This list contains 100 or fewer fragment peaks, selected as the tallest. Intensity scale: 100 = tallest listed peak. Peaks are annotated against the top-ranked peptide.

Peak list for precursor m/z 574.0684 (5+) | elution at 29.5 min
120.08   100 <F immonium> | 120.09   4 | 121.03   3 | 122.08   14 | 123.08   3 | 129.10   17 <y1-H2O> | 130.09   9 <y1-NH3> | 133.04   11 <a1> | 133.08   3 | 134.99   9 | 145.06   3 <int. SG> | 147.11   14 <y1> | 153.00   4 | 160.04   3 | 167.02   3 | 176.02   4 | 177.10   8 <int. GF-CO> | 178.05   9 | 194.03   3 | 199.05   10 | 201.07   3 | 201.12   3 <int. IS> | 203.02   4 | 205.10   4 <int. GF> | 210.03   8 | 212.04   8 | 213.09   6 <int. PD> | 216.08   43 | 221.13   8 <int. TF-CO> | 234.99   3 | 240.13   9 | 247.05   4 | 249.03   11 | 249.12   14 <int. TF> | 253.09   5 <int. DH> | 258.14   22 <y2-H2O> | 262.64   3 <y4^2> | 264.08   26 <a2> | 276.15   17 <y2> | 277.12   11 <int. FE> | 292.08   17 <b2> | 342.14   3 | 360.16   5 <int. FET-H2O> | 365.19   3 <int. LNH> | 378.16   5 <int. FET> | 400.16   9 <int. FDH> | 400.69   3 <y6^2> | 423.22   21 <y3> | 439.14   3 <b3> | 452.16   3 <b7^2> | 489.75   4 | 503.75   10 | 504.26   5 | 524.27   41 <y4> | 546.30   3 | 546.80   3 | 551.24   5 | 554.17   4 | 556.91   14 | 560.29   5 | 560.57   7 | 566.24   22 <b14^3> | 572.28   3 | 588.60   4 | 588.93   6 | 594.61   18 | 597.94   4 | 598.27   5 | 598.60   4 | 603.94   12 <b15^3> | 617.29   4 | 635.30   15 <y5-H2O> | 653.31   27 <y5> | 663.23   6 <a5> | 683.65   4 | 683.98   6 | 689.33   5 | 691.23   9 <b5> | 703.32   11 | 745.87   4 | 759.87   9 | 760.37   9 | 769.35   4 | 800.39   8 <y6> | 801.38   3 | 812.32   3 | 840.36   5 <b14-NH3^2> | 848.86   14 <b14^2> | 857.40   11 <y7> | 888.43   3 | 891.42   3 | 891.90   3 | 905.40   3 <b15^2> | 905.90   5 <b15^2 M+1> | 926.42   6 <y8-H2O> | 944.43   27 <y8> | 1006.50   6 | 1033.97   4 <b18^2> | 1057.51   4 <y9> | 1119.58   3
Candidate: C[+57.0215]MFDHPDAEKTLNHLISGFETFEK - 0.99
Theoretical neutral mass: 2865.3102 Da; Cleavages seen: 14 of 23; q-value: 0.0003; Species: Mus musculus; Neutral mass: 2865.306 Da

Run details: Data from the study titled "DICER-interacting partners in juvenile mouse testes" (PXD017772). Organism(s): Mus musculus. Sample details: material: testis lysate; time: 17-18 days postpartum; treatment: anti-DICER immunoprecipitation; extract: immunoprecipitate, on-bead trypsin digest. The digesting enzyme was trypsin. Measured on Q Exactive HF-X (HCD).